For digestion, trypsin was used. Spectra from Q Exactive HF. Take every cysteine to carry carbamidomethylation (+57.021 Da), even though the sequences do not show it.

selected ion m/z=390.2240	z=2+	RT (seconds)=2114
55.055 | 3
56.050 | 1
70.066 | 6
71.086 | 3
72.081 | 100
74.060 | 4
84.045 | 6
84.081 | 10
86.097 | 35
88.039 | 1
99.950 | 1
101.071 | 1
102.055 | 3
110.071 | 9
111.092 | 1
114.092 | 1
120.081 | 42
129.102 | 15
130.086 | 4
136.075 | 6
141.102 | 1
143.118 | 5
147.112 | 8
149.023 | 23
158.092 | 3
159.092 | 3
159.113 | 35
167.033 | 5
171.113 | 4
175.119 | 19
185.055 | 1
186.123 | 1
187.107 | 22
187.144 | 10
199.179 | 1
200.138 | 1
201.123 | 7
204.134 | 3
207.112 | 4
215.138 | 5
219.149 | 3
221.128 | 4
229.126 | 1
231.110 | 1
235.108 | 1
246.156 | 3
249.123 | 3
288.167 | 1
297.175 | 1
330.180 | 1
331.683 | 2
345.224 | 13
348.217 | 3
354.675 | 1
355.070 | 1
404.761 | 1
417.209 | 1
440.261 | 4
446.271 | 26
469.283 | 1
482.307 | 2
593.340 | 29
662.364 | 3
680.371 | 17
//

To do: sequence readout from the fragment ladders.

Precursor m/z 390.2240, charge 2+, neutral mass 778.433 Da.

y ladder from the C-terminus, baseline water + proton = 19.018:
y1 175.119: +156.101 = R
y2 246.156: +71.037 = A
y3 345.224: +99.068 = V
y4 446.271: +101.047 = T
y5 593.340: +147.069 = F
y6 680.371: +87.031 = S
From the last y ion to the whole peptide (MH+): 99.07 = V

Record: peptide VSFTVAR, matched; mass 778.434 Da, calculated.

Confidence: 99%
Ions assigned:
y1 +R	175.119
y2 +A	246.156
y3 +V	345.224
y4 +T	446.271
y5 +F	593.340
y5 2+	297.175
y6 +S	680.371
b2 +VS	187.107
y1-NH3	158.092
y2-NH3	229.126
y5-H2O 2+	288.167
y6-H2O	662.364
y6-H2O 2+	331.683
b4-H2O	417.209
a2	159.113
internal VA-CO	143.118
internal VA	171.113
internal TV	201.123
internal SF-CO	207.112
internal FT-CO	221.128
internal FT-H2O	231.110
internal SF	235.108
internal FT	249.123
V immonium	72.081
T immonium	74.060
F immonium	120.081